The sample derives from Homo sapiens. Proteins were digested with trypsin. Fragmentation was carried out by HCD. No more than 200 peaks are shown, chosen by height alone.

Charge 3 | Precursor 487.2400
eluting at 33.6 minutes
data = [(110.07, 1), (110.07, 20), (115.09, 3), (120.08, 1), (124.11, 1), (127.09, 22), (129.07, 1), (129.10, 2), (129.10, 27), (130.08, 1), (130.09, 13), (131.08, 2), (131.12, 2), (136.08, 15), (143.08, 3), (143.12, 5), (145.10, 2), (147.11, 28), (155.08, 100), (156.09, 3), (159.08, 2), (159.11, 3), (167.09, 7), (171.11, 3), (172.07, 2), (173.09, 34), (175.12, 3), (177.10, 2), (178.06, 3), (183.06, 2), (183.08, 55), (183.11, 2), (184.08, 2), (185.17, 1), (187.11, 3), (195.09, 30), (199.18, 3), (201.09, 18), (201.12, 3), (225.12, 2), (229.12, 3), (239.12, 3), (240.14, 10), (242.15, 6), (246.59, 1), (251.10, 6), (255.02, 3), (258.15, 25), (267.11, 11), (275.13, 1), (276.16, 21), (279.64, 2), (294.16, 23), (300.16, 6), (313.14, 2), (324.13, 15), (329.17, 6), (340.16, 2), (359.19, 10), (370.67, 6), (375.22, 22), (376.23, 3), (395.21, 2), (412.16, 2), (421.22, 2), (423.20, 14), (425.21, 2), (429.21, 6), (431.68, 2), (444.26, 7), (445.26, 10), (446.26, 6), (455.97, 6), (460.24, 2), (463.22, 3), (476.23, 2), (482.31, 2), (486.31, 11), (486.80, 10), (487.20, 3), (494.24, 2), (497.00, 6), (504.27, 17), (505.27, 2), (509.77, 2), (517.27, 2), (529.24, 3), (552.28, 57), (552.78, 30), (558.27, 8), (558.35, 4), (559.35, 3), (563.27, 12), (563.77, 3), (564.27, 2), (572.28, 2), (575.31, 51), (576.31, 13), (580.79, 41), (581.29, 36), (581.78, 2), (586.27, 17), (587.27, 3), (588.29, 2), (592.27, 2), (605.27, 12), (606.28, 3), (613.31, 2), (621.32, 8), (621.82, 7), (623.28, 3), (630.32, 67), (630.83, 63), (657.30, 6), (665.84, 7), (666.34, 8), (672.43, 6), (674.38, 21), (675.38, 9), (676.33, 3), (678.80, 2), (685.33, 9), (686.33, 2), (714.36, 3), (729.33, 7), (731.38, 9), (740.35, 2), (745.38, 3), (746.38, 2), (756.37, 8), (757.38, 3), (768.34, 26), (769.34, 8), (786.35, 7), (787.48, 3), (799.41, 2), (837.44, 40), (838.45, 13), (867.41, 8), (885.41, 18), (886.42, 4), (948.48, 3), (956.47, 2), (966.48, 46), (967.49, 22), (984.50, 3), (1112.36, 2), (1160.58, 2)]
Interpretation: (+42.01)-SAVGHEYVAEVEK
Assignment confidence: 90%
PTMs: acetylation on the N-terminus; Molecular formula: C64H98N16O23; Theoretical neutral mass: 1458.6991 Da; Mass error: -0.6 ppm; Share of listed intensity explained: 71%; Bond coverage: 12 of 12; Order taken from the database: none
Ions assigned: 147.11 (y1) | 276.16 (y2) | 375.22 (y3) | 504.27 (y4) | 575.31 (y5) | 674.38 (y6) | 837.44 (y7) | 966.48 (y8) | 552.28 (y9^2) | 1160.58 (y10) | 580.79 (y10^2) | 630.32 (y11^2) | 665.84 (y12^2) | 201.09 (b2) | 300.16 (b3) | 494.24 (b5) | 623.28 (b6) | 786.35 (b7) | 885.41 (b8) | 657.30 (b12^2) | 129.10 (y1-18) | 130.09 (y1-17) | 258.15 (y2-18) | 279.64 (y5-17^2) | 329.17 (y6-17^2) | 948.48 (y8-18) | 572.28 (y10-17^2) | 621.32 (y11-18^2) | 183.08 (b2-18) | 476.23 (b5-18) | 605.27 (b6-18) | 768.34 (b7-18) | 867.41 (b8-18) | 173.09 (a2) | 143.12 (int. AV-28) | 167.09 (int. GH-28) | 171.11 (int. AV) | 195.09 (int. GH) | 201.12 (int. EV-28) | 229.12 (int. EV) | 239.12 (int. HE-28) | 267.11 (int. HE) | 294.16 (int. VGH) | 324.13 (int. GHE) | 423.20 (int. VGHE) | 463.22 (int. EYVA) | 487.20 (int. GHEY) | 529.24 (int. HEYV) | 110.07 (imm(H)) | 136.08 (imm(Y)) | 184.08 (b2-18+i) | 376.23 (y3+i) | 505.27 (y4+i) | 552.78 (y9^2+i) | 576.31 (y5+i) | 581.29 (y10^2+i) | 606.28 (b6-18+i) | 621.82 (y11-18^2+i) | 630.83 (y11^2+i) | 666.34 (y12^2+i) | 769.34 (b7-18+i) | 838.45 (y7+i) | 886.42 (b8+i) | 967.49 (y8+i)